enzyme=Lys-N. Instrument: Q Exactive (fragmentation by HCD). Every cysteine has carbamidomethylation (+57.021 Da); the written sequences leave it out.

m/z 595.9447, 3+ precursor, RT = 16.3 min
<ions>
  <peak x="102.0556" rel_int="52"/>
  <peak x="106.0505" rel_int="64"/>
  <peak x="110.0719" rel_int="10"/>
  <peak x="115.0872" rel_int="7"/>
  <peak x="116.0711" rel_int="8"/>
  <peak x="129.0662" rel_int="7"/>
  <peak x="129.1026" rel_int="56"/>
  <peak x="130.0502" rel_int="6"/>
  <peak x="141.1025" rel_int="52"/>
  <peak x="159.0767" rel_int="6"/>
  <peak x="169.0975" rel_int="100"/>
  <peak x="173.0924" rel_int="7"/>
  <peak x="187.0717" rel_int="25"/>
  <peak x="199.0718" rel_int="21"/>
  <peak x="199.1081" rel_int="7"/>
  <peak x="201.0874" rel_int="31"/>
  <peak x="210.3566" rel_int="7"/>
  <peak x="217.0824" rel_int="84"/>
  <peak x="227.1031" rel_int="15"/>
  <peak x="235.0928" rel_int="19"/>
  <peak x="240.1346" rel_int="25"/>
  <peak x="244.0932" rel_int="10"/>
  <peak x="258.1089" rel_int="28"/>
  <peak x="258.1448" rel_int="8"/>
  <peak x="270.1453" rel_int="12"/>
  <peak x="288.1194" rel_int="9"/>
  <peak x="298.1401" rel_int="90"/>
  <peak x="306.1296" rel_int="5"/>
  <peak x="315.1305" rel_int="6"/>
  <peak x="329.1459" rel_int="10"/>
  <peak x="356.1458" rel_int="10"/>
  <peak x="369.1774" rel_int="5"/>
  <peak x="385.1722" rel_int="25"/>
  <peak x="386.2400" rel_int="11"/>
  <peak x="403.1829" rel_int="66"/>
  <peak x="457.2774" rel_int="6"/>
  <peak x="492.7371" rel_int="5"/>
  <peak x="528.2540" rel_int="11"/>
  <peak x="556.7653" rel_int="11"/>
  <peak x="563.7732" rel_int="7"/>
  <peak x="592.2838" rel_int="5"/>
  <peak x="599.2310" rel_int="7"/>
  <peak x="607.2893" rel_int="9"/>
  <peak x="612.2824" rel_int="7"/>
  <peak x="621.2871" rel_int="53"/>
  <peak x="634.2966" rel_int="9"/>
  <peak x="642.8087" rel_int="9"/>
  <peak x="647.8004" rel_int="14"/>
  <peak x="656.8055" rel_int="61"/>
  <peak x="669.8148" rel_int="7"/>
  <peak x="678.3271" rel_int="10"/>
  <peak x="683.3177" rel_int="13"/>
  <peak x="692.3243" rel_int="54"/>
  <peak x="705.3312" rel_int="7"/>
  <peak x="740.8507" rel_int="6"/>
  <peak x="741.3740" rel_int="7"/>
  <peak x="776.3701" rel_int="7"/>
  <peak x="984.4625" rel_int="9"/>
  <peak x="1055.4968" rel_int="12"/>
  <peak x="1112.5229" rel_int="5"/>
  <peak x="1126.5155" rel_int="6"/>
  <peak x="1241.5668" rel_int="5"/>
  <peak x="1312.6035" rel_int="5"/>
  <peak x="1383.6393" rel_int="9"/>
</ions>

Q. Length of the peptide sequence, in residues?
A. Residue count: 18.

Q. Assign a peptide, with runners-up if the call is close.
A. KEKPEEGGEAGEAAPAES
Match probability: 99%

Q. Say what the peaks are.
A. 102.06 (Imm-E); 106.05 (y1); 129.07 (internal-AG); 141.10 (internal-AP-CO); 159.08 (internal-EG-CO); 169.10 (internal-AP); 173.09 (internal-EA-CO); 187.07 (internal-EG); 199.11 (internal-PE-CO); 201.09 (internal-EA); 217.08 (y2-H2O); 227.10 (internal-PE); 235.09 (y2); 240.13 (b2-H2O); 244.09 (internal-EGG); 258.11 (internal-GEA); 258.14 (b2); 288.12 (y3-H2O); 298.14 (internal-PAE); 306.13 (y3); 315.13 (internal-GGEA); 329.15 (internal-AGEA); 356.15 (internal-PEE); 369.18 (internal-EAAP); 385.17 (y4-H2O); 386.24 (b3); 403.18 (y4); 492.74 (b9^2+); 528.25 (b10^2+); 556.77 (b11^2+); 599.23 (internal-PEEGGE); 612.28 (b12-H2O^2+); 621.29 (b12^2+); 647.80 (b13-H2O^2+); 656.81 (b13^2+); 683.32 (b14-H2O^2+); 692.32 (b14^2+); 740.85 (b15^2+); 741.37 (b6); 776.37 (b16^2+); 984.46 (b9); 1055.50 (b10); 1112.52 (b11); 1241.57 (b12); 1312.60 (b13); 1383.64 (b14)

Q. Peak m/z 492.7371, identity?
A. m/z 492.7371 represents b9^2+, namely the first 9 residues (KEKPEEGGE), charge 2+.